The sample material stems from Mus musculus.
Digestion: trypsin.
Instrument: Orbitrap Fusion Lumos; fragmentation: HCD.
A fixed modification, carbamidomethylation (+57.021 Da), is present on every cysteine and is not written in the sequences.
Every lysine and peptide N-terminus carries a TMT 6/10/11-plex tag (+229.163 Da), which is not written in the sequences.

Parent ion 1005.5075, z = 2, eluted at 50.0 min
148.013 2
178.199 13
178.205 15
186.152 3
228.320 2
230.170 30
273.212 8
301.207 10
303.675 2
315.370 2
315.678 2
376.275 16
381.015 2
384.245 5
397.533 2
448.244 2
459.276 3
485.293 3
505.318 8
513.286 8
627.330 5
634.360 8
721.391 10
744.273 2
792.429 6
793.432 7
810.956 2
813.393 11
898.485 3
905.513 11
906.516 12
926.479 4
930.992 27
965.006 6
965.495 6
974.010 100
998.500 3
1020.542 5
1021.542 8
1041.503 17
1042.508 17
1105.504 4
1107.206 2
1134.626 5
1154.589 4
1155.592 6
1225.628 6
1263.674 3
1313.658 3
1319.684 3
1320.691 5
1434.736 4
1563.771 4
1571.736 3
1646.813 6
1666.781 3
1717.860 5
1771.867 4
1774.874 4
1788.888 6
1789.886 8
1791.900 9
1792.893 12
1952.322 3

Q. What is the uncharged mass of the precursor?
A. In daltons, 2009.000, from (m/z − 1.00728) × 2.

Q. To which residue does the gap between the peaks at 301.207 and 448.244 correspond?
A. The gap equals 147.037 and corresponds to methionine (M) with oxidation, which has a residue mass of 147.035.

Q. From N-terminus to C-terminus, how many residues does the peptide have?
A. Its length is 14 residues.

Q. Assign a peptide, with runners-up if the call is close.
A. AM(ox)ENGEIDLASEEK (0.99)

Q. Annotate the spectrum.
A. 376.275 is y1 +K, 505.318 is y2 +E, 634.360 is y3 +E, 721.391 is y4 +S, 792.429 is y5 +A, 905.513 is y6 +L, 1020.542 is y7 +D, 1319.684 is y10 +GEI, 301.207 is b1 +A, 448.244 is b2 +M(ox), 1105.504 is b8, 384.245 is b2-CH4SO, 513.286 is b3-CH4SO, 627.330 is b4-CH4SO, 813.393 is b6-CH4SO, 926.479 is b7-CH4SO, 1041.503 is b8-CH4SO, 1154.589 is b9-CH4SO, 1225.628 is b10-CH4SO, 273.212 is a1, 230.170 is whole tag, 906.516 is y6 iso1, 1042.508 is b8-CH4SO iso1

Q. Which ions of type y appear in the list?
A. y1, y2, y3, y4, y5, y6, y7 and y10.

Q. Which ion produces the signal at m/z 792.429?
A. The annotation at m/z 792.429 is y5, which stands for the last 5 residues (ASEEK), charge 1+.

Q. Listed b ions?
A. b1, b2 and b8.